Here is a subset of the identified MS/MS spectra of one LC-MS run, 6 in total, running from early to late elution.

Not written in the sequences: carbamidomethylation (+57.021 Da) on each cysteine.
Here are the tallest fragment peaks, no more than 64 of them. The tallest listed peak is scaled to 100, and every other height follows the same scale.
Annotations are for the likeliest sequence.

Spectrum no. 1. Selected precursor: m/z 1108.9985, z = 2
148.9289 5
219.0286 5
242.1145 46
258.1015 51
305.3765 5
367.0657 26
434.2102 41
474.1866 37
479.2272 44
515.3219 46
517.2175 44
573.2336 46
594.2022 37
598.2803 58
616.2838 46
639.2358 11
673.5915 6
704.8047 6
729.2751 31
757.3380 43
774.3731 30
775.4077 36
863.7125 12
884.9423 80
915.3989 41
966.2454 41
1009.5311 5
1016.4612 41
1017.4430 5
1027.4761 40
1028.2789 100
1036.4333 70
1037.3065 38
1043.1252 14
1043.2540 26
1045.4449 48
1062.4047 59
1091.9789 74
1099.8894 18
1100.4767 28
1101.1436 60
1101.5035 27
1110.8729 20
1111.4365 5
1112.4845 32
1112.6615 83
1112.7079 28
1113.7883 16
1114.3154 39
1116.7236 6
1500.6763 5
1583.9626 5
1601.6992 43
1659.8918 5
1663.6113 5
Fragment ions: 1017.4430 y10, 1601.6992 y16, 479.2272 b5, 616.2838 b6 +H, 774.3731 b8 +GT, 1016.4612 b10 +QN, 915.3989 b18²⁺, 598.2803 b6-H2O, 757.3380 b8-NH3, 1100.4767 precursor-NH3²⁺
Shortlist:
  GGQVHHGTQNPSQDQGNSPSGK (0.90)

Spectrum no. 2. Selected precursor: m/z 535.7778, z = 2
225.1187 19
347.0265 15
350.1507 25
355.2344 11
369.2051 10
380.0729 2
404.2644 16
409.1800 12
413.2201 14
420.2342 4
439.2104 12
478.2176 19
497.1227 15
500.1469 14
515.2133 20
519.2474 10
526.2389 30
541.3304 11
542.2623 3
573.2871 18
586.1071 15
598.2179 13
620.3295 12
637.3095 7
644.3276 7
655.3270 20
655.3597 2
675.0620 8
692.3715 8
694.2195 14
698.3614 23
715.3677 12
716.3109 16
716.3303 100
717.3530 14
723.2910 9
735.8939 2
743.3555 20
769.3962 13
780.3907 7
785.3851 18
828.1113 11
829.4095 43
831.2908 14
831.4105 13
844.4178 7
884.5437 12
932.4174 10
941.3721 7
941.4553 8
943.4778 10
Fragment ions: 413.2201 y3 +THR, 542.2623 y4 +E, 716.3303 y6 +SS, 829.4095 y7 +L, 355.2344 b3 +IQL, 350.1507 y6-NH3²⁺, 225.1187 b2-NH3
Shortlist:
  IQLSSETHR (0.95)

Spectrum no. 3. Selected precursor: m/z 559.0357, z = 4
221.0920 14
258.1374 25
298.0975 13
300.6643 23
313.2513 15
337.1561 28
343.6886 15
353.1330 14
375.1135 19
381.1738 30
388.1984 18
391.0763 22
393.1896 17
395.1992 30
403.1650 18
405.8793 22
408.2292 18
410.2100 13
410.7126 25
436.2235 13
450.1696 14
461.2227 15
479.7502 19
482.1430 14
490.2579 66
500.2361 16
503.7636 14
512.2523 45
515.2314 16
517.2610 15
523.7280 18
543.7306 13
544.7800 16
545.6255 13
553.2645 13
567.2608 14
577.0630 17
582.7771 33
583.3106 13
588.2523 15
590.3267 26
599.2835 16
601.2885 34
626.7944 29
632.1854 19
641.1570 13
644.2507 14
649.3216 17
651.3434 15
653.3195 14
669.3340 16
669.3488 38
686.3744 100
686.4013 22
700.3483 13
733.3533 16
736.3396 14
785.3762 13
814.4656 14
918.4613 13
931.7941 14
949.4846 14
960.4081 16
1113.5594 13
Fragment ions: 490.2579 y4, 686.3744 y6 +PV, 343.6886 y6²⁺, 814.4656 y7 +K, 405.8793 y11³⁺, 337.1561 b3 +AQH, 436.2235 b4 +V, 553.2645 b10²⁺, 258.1374 y2-NH3, 669.3488 y6-NH3, 649.3216 y12-NH3²⁺, 408.2292 a4, 395.1992 HAVS internal, 512.2523 QHVF internal
Shortlist:
  AQHVFQHAVSQEGKPVTNQK (0.90)

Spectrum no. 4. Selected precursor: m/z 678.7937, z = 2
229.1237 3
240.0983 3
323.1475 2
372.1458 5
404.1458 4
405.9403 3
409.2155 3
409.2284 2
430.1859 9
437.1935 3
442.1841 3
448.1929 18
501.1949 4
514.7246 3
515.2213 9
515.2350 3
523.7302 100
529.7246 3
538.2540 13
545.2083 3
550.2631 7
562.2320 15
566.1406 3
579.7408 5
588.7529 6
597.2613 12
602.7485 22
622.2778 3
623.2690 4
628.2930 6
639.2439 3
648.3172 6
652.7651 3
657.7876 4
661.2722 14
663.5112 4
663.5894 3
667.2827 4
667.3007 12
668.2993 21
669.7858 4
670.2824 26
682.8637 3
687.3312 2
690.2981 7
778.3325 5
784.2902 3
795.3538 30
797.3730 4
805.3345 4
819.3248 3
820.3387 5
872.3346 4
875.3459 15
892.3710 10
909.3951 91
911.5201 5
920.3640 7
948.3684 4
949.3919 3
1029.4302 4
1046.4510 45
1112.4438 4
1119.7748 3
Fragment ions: 409.2155 y3 +YAR, 538.2540 y4 +E, 667.3007 y5 +E, 795.3538 y6 +Q, 909.3951 y7 +N, 1046.4510 y8 +H, 523.7302 y8²⁺, 597.2613 y9²⁺ +F, 448.1929 b3 +YFH, 562.2320 b4 +N, 690.2981 b5 +Q, 819.3248 b6 +E, 948.3684 b7 +E, 229.1237 y2-NH3, 778.3325 y6-NH3, 892.3710 y7-NH3, 1029.4302 y8-NH3, 514.7246 y8-H2O²⁺, 515.2213 y8-NH3²⁺, 588.7529 y9-NH3²⁺, 430.1859 b3-H2O, 545.2083 b4-NH3, 669.7858 precursor-H2O²⁺, 670.2824 precursor-NH3²⁺, 372.1458 NQE internal
Shortlist:
  YFHNQEEYAR (0.99)

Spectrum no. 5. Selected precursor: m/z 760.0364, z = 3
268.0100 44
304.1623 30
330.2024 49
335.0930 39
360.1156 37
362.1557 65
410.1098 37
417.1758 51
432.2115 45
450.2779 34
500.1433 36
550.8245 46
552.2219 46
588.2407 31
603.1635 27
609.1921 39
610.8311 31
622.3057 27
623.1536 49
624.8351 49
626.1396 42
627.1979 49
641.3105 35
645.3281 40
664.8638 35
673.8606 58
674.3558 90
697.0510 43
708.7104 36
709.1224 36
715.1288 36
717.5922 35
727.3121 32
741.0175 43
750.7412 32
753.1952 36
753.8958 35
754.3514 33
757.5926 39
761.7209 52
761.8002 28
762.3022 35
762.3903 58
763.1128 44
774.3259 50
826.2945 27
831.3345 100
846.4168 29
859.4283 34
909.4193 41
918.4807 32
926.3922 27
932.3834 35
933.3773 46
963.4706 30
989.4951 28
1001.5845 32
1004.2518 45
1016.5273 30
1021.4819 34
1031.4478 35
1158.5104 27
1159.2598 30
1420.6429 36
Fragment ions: 304.1623 y2 +ER, 774.3259 y6, 831.3345 y7 +G, 932.3834 y8 +T, 1031.4478 y9 +V, 335.0930 b3 +CSS, 588.2407 b6 +PGV, 909.4193 b9 +HAI, 673.8606 b13²⁺, 664.8638 b13-H2O²⁺, 754.3514 precursor-NH3³⁺
Shortlist:
  CSSPGVHAIKPIVTGPDEEER (0.90)

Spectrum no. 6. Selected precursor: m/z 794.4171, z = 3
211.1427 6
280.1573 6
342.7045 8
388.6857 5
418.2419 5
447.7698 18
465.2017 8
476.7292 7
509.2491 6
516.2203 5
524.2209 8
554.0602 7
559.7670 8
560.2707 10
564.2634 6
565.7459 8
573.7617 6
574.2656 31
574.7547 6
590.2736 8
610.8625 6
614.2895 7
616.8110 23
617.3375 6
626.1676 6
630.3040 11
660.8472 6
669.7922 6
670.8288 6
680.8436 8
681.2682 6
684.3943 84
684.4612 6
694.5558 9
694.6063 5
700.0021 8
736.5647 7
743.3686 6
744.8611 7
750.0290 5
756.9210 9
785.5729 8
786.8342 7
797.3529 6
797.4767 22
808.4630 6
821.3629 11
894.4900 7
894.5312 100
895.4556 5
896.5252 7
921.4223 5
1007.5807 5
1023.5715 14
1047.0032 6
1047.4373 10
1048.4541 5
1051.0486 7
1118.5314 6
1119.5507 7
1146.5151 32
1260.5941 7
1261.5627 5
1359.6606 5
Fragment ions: 684.3943 y7, 342.7045 y7²⁺, 797.4767 y8 +I, 894.5312 y9 +P, 447.7698 y9²⁺, 1023.5715 y10 +E, 821.3629 b6, 1146.5151 b9 +PEV, 573.7617 b9²⁺, 630.3040 b10²⁺ +I, 509.2491 b4-H2O, 670.8288 b11-H2O²⁺, 211.1427 PI internal
Shortlist:
  EIHFM[+15.9949]FPEVIVEPIPIGQAAK (0.90)

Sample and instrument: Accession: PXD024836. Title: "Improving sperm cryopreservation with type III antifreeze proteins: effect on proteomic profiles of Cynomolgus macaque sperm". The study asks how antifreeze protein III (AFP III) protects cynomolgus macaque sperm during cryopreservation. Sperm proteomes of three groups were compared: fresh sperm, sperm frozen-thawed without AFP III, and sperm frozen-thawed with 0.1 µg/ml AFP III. Conditions of this sample: organism: Macaca fascicularis; material: sperm. Protein digestion was performed with trypsin. Instrument used: timsTOF Pro.